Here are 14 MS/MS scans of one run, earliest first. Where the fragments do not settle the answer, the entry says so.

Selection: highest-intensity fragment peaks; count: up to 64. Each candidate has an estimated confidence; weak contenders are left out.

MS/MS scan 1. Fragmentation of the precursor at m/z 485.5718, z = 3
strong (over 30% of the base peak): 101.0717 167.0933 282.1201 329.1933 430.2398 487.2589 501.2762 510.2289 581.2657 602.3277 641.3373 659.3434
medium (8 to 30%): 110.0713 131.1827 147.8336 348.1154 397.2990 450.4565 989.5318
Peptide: H[+57.0215]SLDASQGTATGPR
Estimated probability: 0.40
Alternative assignments: [+57.0215]-HSLDASQGTATGPR, probability 0.30
Labelled peaks for the first candidate: 101.07 [Imm-Q], 110.07 [Imm-H], 167.09 [a1], 282.12 [b2], 329.19 [y3], 430.24 [y4], 501.28 [y5], 510.23 [b4], 581.27 [b5], 602.33 [y6], 641.34 [y7-H2O], 659.34 [y7]

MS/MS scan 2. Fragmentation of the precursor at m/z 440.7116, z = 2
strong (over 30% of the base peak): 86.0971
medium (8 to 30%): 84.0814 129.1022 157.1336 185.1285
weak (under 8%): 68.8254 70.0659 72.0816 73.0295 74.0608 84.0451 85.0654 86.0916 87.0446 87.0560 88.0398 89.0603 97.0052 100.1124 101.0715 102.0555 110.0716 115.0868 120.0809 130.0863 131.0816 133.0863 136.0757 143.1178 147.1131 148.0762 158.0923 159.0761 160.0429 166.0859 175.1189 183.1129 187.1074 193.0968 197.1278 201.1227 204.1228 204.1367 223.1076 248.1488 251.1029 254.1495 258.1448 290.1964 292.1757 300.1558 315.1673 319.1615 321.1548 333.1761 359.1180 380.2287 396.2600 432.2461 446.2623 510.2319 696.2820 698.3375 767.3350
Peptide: no peptide assigned

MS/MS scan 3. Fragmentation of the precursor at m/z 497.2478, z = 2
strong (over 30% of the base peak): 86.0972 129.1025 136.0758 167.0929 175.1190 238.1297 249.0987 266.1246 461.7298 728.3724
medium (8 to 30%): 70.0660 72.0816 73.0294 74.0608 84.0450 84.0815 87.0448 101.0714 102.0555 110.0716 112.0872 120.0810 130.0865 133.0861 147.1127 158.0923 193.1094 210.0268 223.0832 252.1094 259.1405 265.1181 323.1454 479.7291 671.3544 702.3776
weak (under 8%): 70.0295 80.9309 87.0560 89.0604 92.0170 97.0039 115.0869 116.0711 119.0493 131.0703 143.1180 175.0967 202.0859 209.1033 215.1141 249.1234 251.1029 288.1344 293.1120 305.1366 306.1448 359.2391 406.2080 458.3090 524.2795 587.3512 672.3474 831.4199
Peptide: AH[+57.0215]GFTFTR
Estimated probability: 0.65
Labelled peaks: 74.06 [Imm-T], 110.07 [Imm-H], 112.09 [Imm-R-NH3], 120.08 [Imm-F], 158.09 [y1-NH3], 175.12 [y1], 238.13 [a2], 259.14 [y2-NH3], 266.12 [b2], 288.13 [GFT-H2O internal], 305.14 [b3-H2O], 306.14 [GFT internal], 323.15 [b3], 406.21 [y3-NH3], 461.73 [y7(2+)], 524.28 [y4], 671.35 [y5], 728.37 [y6]

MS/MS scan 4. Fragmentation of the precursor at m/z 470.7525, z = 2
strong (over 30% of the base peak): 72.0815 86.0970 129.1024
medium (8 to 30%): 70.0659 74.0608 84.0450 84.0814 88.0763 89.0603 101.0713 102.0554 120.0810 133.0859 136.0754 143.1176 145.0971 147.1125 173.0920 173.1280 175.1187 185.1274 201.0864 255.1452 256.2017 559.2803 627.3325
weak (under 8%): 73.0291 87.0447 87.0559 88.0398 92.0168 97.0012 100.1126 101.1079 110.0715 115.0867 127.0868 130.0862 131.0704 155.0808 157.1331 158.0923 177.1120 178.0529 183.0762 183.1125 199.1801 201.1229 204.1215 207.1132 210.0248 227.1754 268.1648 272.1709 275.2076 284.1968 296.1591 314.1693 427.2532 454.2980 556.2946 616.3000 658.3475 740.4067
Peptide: EAIAELER[+10.0083]
Estimated probability: 0.85
Species: Mus musculus
Labelled peaks: 84.05 [Imm-E-H2O], 86.10 [Imm-L/I], 102.06 [a1], 173.09 [a2], 183.08 [b2-H2O], 185.13 [y1], 201.09 [b2], 296.16 [b3-H2O], 314.17 [b3], 427.25 [y3], 556.29 [y4], 627.33 [b6], 740.41 [y6]

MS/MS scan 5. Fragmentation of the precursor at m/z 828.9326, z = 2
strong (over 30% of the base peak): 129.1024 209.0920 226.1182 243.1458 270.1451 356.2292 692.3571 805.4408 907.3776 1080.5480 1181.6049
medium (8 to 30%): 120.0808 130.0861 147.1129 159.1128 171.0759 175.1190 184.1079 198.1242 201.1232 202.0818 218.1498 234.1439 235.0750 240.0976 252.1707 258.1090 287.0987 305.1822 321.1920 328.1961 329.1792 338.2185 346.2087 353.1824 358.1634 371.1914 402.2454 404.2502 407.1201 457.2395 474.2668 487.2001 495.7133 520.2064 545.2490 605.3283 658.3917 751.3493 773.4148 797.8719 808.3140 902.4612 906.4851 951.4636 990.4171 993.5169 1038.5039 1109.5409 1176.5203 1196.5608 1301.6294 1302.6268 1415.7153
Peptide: NKLND[+57.0215]LEDALQQAK
Estimated probability: 0.70
Labelled peaks: 129.10 [y1-H2O], 130.09 [y1-NH3], 147.11 [y1], 201.12 [y2-NH3], 218.15 [y2], 226.12 [b2-NH3], 243.15 [b2], 328.20 [y3-H2O], 329.18 [y3-NH3], 338.22 [b3-H2O], 346.21 [y3], 356.23 [b3], 358.16 [LED internal], 457.24 [y4-NH3], 474.27 [y4], 658.39 [y6], 773.41 [y7], 902.46 [y8], 1301.63 [y11], 1302.63 [y11 13C]

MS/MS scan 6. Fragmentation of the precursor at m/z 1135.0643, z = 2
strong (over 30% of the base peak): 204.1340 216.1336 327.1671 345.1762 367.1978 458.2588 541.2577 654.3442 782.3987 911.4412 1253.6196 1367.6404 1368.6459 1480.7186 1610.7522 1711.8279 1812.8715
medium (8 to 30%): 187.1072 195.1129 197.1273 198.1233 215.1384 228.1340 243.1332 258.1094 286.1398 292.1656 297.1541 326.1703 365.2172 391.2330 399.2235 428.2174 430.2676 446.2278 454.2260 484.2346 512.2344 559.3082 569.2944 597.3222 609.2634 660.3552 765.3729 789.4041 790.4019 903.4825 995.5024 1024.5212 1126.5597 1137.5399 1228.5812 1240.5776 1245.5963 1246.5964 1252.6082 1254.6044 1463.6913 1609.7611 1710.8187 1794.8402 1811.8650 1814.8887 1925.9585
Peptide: no peptide assigned

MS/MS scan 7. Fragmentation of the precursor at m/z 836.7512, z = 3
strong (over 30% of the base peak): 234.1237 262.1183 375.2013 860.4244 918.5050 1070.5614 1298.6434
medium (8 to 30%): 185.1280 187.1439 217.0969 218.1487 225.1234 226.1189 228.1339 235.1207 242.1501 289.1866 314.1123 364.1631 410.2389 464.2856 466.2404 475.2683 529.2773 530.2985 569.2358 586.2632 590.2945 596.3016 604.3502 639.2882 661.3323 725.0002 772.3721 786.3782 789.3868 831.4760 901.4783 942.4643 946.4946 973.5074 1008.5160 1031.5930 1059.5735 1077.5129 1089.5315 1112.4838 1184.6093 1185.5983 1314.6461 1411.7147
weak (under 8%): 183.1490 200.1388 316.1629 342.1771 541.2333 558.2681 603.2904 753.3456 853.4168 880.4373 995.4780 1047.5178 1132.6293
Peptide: TNHLVTVEGGWPQFGVGAEIC[+57.0215]AR[+10.0083]
Estimated probability: 0.85
Species: Mus musculus
Labelled peaks: 185.13 [y1], 466.24 [b4], 529.28 [y4], 786.38 [y7], 853.42 [b16-NH3(2+)], 942.46 [y9], 1008.52 [b10], 1089.53 [y10], 1314.65 [y12]

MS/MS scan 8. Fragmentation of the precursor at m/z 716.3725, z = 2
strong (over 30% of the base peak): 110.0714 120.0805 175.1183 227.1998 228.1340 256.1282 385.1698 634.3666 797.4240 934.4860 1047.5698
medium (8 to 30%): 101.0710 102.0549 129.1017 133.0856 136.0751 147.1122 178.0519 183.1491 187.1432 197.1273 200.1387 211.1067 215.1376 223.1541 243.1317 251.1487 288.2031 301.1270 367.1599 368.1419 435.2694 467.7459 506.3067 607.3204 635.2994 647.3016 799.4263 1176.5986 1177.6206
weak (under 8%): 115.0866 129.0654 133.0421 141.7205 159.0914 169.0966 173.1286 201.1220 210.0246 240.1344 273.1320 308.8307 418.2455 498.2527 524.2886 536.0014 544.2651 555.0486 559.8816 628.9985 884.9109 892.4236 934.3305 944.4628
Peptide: [+27.9949]-NLELHYQAFLR
Estimated probability: 0.85
Species: Mus musculus
Labelled peaks: 101.07 [Imm-Q], 102.05 [Imm-E], 110.07 [Imm-H], 120.08 [Imm-F], 136.08 [Imm-Y], 175.12 [y1], 215.14 [LE-CO internal], 223.15 [LH-CO internal], 228.13 [a2], 243.13 [LE internal], 251.15 [LH internal], 256.13 [b2], 273.13 [HY-CO internal], 288.20 [y2], 301.13 [HY internal], 367.16 [b3-H2O], 368.14 [b3-NH3], 385.17 [b3], 418.25 [y3-NH3], 435.27 [y3], 467.75 [y7(2+)], 498.25 [b4], 506.31 [y4], 524.29 [y8(2+)], 634.37 [y5], 797.42 [y6], 934.49 [y7], 1047.57 [y8]

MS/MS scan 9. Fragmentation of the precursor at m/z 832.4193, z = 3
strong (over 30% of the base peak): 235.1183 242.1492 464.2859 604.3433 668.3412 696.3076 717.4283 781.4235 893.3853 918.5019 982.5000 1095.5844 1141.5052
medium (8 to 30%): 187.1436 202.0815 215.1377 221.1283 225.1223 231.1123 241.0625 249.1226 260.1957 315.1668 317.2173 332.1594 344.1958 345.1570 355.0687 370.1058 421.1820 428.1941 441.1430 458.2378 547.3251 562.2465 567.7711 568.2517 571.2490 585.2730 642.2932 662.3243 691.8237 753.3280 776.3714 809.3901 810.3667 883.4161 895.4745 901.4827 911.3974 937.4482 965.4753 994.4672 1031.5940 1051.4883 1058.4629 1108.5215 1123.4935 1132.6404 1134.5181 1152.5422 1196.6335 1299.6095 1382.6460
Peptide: LQPH[+57.0215]EFQGGTFTISNLGM[+15.9949]FGIK
Estimated probability: 0.40
Alternative assignments: LQPHE[+57.0215]FQGGTFTISNLGM[+15.9949]FGIK, probability 0.30
Labelled peaks for the first candidate: 187.14 [TI-CO internal], 202.08 [SN internal], 215.14 [TI internal], 221.13 [TF-CO internal], 225.12 [b2-NH3], 231.11 [TF-H2O internal], 242.15 [b2], 249.12 [TF internal], 260.20 [y2], 315.17 [ISN internal], 317.22 [y3], 421.18 [PH[+57.0215]E internal], 464.29 [y4], 547.33 [y5-CH4SO], 567.77 [b10-H2O(2+)], 568.25 [PH[+57.0215]EF internal], 604.34 [y6-CH4SO], 662.32 [b5], 668.34 [y6], 691.82 [b12-H2O(2+)], 696.31 [PH[+57.0215]EFQ internal], 717.43 [y7-CH4SO], 753.33 [PH[+57.0215]EFQG internal], 781.42 [y7], 809.39 [b6], 895.47 [y8], 918.50 [y9-CH4SO], 937.45 [b7], 965.48 [y9-NH3], 982.50 [y9], 994.47 [b8], 1051.49 [b9], 1095.58 [y10], 1132.64 [y11-CH4SO], 1134.52 [b10-H2O], 1152.54 [b10], 1196.63 [y11], 1299.61 [b11], 1382.65 [b12-H2O]

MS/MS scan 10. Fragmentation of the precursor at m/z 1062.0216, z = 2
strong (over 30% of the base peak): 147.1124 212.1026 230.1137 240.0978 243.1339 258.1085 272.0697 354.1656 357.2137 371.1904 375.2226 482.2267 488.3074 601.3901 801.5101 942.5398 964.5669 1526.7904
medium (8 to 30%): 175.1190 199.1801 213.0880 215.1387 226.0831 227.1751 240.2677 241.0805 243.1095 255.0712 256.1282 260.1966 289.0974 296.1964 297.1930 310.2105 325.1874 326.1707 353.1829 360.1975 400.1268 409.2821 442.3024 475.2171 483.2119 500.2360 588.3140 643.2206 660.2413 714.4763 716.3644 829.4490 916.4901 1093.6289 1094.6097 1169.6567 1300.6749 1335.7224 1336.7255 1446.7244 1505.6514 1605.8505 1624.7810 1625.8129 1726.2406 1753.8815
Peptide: QEIEC[+57.0215]QNQEYSLLLS[+27.9949]IK
Estimated probability: 0.90
Species: Homo sapiens
Labelled peaks: 147.11 [y1], 199.18 [LL-CO internal], 215.14 [EI-CO internal], 227.18 [LL internal], 230.11 [a2], 240.10 [b2-H2O], 241.08 [b2-NH3], 243.11 [QN internal], 243.13 [EI internal], 258.11 [b2], 260.20 [y2], 289.10 [C[+57.0215]Q internal], 353.18 [b3-H2O], 354.17 [b3-NH3], 357.21 [y3-H2O], 371.19 [b3], 375.22 [y3], 482.23 [b4-H2O], 483.21 [b4-NH3], 488.31 [y4], 500.24 [b4], 601.39 [y5], 714.48 [y6], 801.51 [y7], 964.57 [y8], 1093.63 [y9], 1335.72 [y11], 1336.73 [y11 13C], 1446.72 [y12-NH3]

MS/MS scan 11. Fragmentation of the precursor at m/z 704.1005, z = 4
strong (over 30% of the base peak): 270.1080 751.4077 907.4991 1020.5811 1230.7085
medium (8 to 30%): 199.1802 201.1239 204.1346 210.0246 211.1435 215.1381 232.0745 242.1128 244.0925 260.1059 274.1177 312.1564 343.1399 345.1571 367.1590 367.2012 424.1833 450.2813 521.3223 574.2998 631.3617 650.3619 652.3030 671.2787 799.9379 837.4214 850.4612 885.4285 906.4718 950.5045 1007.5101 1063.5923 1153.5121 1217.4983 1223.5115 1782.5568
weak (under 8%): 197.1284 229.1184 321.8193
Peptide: ASSWWTHVEMGPPDPILGVTEAFKR via the M+2 peak
Estimated probability: 0.90
Species: Mus musculus
Labelled peaks: 201.12 [VT internal], 211.14 [PI internal], 229.12 [VE internal], 274.12 [SW internal], 367.16 [GPPD internal], 367.20 [y6-H2O(2+)], 450.28 [y3], 521.32 [y4], 650.36 [y5], 751.41 [y6], 907.50 [y8], 1020.58 [y9], 1230.71 [y11]

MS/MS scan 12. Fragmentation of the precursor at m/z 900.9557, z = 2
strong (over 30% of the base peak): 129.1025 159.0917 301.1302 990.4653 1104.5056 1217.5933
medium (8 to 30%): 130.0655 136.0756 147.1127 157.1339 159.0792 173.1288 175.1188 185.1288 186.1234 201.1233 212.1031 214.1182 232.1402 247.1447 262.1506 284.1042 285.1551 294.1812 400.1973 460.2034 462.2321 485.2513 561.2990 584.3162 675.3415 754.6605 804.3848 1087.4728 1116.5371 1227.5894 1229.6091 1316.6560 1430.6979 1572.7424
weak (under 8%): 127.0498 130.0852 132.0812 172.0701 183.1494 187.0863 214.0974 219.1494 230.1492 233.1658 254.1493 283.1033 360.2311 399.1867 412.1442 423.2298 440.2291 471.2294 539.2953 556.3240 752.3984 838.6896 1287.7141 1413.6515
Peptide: AIWNVINWENVTE[+57.0215]R
Estimated probability: 0.70
Labelled peaks: 157.13 [a2], 159.09 [Imm-W], 173.13 [VT-CO internal], 175.12 [y1], 185.13 [b2], 186.12 [NV-CO internal], 201.12 [VT internal], 214.12 [NV internal], 301.13 [WN internal], 400.20 [WNV internal], 462.23 [y3], 485.25 [b4], 556.32 [a5], 561.30 [y4], 584.32 [b5], 675.34 [y5], 804.38 [y6], 990.47 [y7], 1087.47 [y8-NH3], 1104.51 [y8], 1217.59 [y9], 1316.66 [y10], 1430.70 [y11]

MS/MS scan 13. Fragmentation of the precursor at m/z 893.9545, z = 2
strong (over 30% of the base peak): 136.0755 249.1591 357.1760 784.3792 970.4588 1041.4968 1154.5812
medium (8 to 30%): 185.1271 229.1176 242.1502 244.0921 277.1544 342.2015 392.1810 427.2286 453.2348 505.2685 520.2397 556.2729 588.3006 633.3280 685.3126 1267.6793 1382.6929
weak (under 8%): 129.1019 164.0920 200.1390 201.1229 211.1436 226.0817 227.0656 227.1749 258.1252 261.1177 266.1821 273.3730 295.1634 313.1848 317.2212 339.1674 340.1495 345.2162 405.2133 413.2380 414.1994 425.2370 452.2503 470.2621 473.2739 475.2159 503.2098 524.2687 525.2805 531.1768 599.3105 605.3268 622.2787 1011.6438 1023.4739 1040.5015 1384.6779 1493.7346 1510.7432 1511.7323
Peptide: YLQDLLAWVEENQR[+10.0083]
Estimated probability: 0.99
Species: Mus musculus
Labelled peaks: 136.08 [Imm-Y], 185.13 [y1], 201.12 [DL-CO internal], 227.17 [LL internal], 229.12 [DL internal], 242.15 [LQ internal], 244.09 [QD internal], 249.16 [a2], 258.13 [AW internal], 277.15 [b2], 313.18 [y2], 342.20 [DLL internal], 357.18 [LQD internal], 405.21 [b3], 413.24 [DLLA internal], 427.23 [y3], 470.26 [LQDL internal], 503.21 [b4-NH3], 520.24 [b4], 556.27 [y4], 605.33 [a5], 633.33 [b5], 685.31 [y5], 784.38 [y6], 970.46 [y7], 1041.50 [y8], 1154.58 [y9], 1382.69 [y11], 1493.73 [y12-NH3], 1510.74 [y12]

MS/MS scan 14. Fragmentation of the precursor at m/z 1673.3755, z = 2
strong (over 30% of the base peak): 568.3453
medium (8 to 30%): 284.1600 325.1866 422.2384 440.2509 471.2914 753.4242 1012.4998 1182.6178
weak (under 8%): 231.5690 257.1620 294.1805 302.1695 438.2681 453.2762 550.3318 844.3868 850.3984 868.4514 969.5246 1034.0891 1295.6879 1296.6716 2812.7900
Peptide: STLITDGSSPINLFNTAFGLLGLGSDGQPPVQK via the M+1 peak
Estimated probability: 0.90
Species: Mus musculus
Labelled peaks: 257.16 [y2-H2O], 284.16 [b3-H2O], 294.18 [PPV internal], 302.17 [b3], 325.19 [PIN internal], 422.24 [QPPV internal], 438.27 [PINL internal], 471.29 [y4], 568.35 [y5], 753.42 [y7], 868.45 [y8], 1012.50 [y10], 1182.62 [y12], 1295.69 [y13]

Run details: Taxonomy: Mus musculus. Recorded for this sample: strain: C2C12; material: differentiated myotubes, mitochondrial fraction; treatment: pulsed SILAC heavy arginine and lysine; time: 6 hours labelling. For digestion, trypsin was used. Note that the data were acquired on Q Exactive with HCD fragmentation.